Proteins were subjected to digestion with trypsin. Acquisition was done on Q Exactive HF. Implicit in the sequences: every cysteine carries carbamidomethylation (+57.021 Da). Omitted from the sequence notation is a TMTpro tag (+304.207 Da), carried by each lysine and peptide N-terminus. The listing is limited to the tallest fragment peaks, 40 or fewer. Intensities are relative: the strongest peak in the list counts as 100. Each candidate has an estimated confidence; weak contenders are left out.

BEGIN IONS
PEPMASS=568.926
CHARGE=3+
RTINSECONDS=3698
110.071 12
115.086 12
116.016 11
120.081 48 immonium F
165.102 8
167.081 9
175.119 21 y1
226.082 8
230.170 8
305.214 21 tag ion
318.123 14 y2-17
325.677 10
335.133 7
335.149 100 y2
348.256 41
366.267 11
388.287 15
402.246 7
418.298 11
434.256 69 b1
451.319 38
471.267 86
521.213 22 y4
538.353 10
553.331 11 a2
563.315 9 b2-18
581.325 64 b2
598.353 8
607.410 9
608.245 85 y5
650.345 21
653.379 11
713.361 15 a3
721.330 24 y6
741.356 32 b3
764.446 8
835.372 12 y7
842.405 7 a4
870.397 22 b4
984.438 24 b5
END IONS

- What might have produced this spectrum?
  EFCENLSADCR
Probability correct: 99%